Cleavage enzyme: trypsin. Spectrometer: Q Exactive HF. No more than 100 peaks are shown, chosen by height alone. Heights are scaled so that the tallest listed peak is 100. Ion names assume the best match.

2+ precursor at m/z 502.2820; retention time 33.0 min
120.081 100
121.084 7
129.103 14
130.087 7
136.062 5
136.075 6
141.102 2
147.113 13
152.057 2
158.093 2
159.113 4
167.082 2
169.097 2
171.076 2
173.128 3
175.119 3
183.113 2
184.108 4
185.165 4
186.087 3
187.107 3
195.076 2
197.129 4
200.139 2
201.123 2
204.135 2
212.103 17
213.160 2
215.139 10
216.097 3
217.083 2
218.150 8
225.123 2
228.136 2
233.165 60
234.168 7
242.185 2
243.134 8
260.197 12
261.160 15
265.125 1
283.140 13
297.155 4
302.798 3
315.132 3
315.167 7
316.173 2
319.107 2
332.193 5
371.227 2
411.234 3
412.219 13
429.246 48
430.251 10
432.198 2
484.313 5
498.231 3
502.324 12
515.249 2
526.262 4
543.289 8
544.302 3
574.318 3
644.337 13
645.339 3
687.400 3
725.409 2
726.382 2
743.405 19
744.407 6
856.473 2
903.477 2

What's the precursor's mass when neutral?
1002.549 Da = 2 × (m/z − 1.00728).

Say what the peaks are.
147.11 y1 | 218.15 y2 | 332.19 y3 | 429.25 y4 | 543.29 y5 | 644.34 y6 | 743.41 y7 | 261.16 b2 | 129.10 y1-H2O | 130.09 y1-NH3 | 200.14 y2-H2O | 201.12 y2-NH3 | 315.17 y3-NH3 | 411.23 y4-H2O | 412.22 y4-NH3 | 526.26 y5-NH3 | 726.38 y7-NH3 | 233.17 a2 | 158.09 internal NA-CO | 184.11 internal NP-CO | 185.17 internal IV-CO | 186.09 internal NA | 212.10 internal NP | 213.16 internal IV | 216.10 internal TN | 283.14 internal PNA | 120.08 F immonium | 121.08 F immonium+i | 234.17 a2+i | 316.17 y3-NH3+i | 430.25 y4+i | 645.34 y6+i | 744.41 y7+i

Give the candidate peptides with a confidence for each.
- FIVTNPNAK | 99%

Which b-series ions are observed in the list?
b2.

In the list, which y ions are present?
y1, y2, y3, y4, y5, y6 and y7.

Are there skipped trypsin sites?
Zero missed sites.